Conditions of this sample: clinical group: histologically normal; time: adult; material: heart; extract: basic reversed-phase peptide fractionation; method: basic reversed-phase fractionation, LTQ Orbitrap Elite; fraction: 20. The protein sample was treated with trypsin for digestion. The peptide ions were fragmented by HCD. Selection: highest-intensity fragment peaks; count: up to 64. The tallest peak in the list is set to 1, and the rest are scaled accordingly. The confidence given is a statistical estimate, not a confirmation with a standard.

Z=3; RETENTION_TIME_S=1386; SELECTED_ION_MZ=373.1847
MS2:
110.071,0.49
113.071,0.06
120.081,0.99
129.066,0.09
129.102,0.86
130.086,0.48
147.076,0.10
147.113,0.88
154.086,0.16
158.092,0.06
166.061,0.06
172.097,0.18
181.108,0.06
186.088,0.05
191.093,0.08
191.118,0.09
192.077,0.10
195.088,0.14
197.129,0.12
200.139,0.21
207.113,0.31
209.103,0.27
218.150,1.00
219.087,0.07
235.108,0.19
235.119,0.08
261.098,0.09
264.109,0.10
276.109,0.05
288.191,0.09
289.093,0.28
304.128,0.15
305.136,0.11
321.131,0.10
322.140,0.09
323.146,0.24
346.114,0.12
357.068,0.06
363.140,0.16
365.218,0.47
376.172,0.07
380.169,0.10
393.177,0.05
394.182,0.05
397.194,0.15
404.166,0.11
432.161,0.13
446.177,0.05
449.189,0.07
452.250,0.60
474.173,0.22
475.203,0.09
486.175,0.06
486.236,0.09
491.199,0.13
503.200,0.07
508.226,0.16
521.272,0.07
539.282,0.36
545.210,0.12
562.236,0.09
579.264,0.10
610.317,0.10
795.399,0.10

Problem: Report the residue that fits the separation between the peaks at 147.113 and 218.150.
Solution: Gap: 71.037 | Match: alanine (A) | Residue mass: 71.037

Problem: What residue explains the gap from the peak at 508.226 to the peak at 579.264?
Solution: It works out to 71.038, which fits alanine (A) (residue mass 71.037).

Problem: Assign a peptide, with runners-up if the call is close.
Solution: NAHGQASSFAK, high, 99%

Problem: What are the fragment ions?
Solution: 147.113 (y1), 218.150 (y2), 365.218 (y3), 452.250 (y4), 539.282 (y5), 610.317 (y6), 795.399 (y8), 186.088 (b2), 323.146 (b3), 380.169 (b4), 508.226 (b5), 579.264 (b6), 129.102 (y1-H2O), 130.086 (y1-NH3), 200.139 (y2-H2O), 521.272 (y5-H2O), 305.136 (b3-H2O), 363.140 (b4-NH3), 491.199 (b5-NH3), 562.236 (b6-NH3), 158.092 (a2), 181.108 (int(AH-CO)), 195.088 (int(HG)), 207.113 (int(SF-CO)), 209.103 (int(AH)), 235.108 (int(SF)), 304.128 (int(SSF-H2O)), 322.140 (int(SSF)), 393.177 (int(ASSF)), 394.182 (int(AHGQ)), 110.071 (immonium H), 120.081 (immonium F)

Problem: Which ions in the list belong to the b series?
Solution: b2, b3, b4, b5 and b6.